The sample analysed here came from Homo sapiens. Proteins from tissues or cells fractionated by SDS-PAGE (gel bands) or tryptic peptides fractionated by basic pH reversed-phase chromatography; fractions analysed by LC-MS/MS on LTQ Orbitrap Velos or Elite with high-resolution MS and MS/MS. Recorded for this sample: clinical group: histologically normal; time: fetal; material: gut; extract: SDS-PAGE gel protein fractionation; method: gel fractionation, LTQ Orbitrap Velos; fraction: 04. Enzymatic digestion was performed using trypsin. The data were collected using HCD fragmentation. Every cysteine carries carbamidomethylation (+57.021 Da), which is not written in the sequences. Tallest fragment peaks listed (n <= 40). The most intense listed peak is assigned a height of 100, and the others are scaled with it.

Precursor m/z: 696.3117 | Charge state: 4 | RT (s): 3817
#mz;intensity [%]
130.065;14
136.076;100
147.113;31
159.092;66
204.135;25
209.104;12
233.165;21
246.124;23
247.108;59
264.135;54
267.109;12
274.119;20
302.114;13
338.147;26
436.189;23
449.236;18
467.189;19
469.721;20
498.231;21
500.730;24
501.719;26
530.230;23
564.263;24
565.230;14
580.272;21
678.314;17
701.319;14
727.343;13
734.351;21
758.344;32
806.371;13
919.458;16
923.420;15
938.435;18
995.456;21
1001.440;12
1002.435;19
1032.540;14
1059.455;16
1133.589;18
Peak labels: 136.076 imm Y, 147.113 y1, 159.092 imm W, 204.135 y2, 209.104 internal AH, 264.135 a2, 267.109 internal HE, 274.119 b2-H2O, 302.114 internal WD, 338.147 internal EAH, 449.236 y5, 467.189 internal EAHE, 469.721 y10-CH4SO²⁺, 498.231 y11-CH4SO²⁺, 500.730 b8-H2O²⁺, 501.719 y10²⁺, 530.230 y11²⁺, 564.263 y6, 701.319 y7, 734.351 b6-H2O, 758.344 y8, 938.435 y10-CH4SO, 995.456 y11-CH4SO, 1001.440 b8-NH3, 1002.435 y10, 1059.455 y11
Peptide candidates: {"QYFIEAHEIQWDYGPM(+15.99)GHDGSTGK": "90%"}
Monoisotopic mass: 2781.2129 Da
Precursor mass error: +1.7 ppm
Matched intensity: 71%
Backbone bonds with an ion: 8 of 23
Organism: Homo sapiens
Order taken from the database: Q1-Y13, P15-M16, G20-T22